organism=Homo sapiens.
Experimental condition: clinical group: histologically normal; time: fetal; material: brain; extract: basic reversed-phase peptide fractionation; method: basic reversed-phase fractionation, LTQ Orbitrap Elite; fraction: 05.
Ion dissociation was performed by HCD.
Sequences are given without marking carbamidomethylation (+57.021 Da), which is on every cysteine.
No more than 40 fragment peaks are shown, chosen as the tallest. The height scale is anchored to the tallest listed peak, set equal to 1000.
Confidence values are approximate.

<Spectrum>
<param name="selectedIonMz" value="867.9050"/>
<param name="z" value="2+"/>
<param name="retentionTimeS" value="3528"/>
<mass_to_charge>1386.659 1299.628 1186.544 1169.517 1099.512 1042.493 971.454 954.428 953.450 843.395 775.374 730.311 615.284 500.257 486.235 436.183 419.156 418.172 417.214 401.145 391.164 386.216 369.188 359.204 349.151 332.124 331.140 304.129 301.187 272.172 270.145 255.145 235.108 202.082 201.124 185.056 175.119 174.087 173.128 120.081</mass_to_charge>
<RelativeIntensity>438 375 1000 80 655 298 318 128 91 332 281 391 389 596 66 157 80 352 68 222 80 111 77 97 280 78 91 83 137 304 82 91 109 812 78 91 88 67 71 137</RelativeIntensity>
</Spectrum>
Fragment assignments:
175.119: y1
272.172: y2
386.216: y3
500.257: y4
615.284: y5
730.311: y6
843.395: y7
971.454: y8
486.235: y8(2+)
1042.493: y9
1099.512: y10
1186.544: y11
1299.628: y12
1386.659: y13
202.082: b2
349.151: b3
436.183: b4
255.145: y2-17
369.188: y3-17
953.450: y8-18
954.428: y8-17
1169.517: y11-17
185.056: b2-17
331.140: b3-18
332.124: b3-17
418.172: b4-18
419.156: b4-17
174.087: a2
173.128: int(SL-28)
201.124: int(SL)
235.108: int(FS)
120.081: Imm-F
Proposed peptide: SNFSLSGAQIDDNNPR
P(correct): 99%
Molecular formula: C71H111N23O28
Error: -0.8 ppm
Intensity explained: 89%
Bond coverage: 14 of 15
Source protein: Dihydropyrimidinase-related protein 1 (CRMP1, Q14194)
Protein's organism: Homo sapiens
Observed mass: 1733.795 Da
Residues whose order the peaks leave open: S1-N2